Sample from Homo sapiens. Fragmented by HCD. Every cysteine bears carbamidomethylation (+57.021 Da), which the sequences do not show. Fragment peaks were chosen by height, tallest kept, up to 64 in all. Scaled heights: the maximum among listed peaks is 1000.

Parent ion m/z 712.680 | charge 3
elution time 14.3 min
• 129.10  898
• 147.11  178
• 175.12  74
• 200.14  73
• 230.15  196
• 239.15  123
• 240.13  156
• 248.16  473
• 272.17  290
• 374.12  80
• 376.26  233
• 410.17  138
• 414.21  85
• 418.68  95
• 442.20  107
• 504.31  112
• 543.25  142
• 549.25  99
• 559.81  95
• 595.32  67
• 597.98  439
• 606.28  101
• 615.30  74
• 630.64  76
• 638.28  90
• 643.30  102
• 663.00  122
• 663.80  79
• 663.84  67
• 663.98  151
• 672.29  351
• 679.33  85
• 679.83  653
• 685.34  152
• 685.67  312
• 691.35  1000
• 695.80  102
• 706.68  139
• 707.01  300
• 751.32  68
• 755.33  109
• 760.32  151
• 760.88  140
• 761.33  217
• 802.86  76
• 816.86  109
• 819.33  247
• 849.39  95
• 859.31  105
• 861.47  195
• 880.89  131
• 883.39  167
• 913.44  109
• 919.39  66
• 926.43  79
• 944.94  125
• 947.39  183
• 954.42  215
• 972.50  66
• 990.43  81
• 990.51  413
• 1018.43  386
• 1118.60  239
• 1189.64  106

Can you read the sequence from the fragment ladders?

For the precursor at m/z 712.680 in charge state 3+, the neutral mass is 2135.018 Da.

Beginning at water plus a proton (19.018), read the y ions from the C-terminus:
y1 147.11: +128.09 = K
y2 248.16: +101.05 = T
y3 376.26: +128.10 = K
y4 504.31: +128.05 = Q
y 861.47: +357.16 = a gap (residues unknown)
y 990.51: +129.04 = E
y 1118.60: +128.09 = K
y 1189.64: +71.04 = A
Last y ion to whole peptide (MH+): 946.39 = a gap (residues unknown)

Stepping through the b ions from the N-terminus, beginning from a proton (1.007):
b 414.21: +413.20 = a gap (residues unknown)
b 543.25: +129.04 = E
b 672.29: +129.04 = E
b 819.33: +147.04 = M(+15.99)
b 947.39: +128.06 = Q
b 1018.43: +71.04 = A

What the steps support is [gap 413.20]EEM[Oxidation]QAKE[gap 357.16]QKTK; they leave the rest open.

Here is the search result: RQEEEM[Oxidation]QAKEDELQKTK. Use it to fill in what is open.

413.20: RQE, 413.202 by calculation
357.16: DEL, 357.154 by calculation
Peptide mass: 2135.016 Da (calculated).

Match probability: 99%
Matched peaks: 129.10 is y1-H2O | 147.11 is y1 | 200.14 is internal AK | 230.15 is y2-H2O | 248.16 is y2 | 374.12 is internal EDE | 376.26 is y3 | 410.17 is b6²⁺ | 414.21 is b3 | 504.31 is y4 | 543.25 is b4 | 559.81 is y9²⁺ | 595.32 is y10²⁺ | 638.28 is b10²⁺ | 672.29 is b5 | 691.35 is prec-CH4SO³⁺ | 695.80 is b11²⁺ | 706.68 is prec-H2O³⁺ | 707.01 is prec-NH3³⁺ | 751.32 is b12-H2O²⁺ | 755.33 is b6-CH4SO | 760.32 is b12²⁺ | 816.86 is b13²⁺ | 819.33 is b6 | 861.47 is y7 | 880.89 is b14²⁺ | 883.39 is b7-CH4SO | 919.39 is a7 | 926.43 is y15²⁺ | 944.94 is b15²⁺ | 947.39 is b7 | 954.42 is b8-CH4SO | 972.50 is y8-H2O | 990.43 is a8 | 990.51 is y8 | 1018.43 is b8 | 1118.60 is y9 | 1189.64 is y10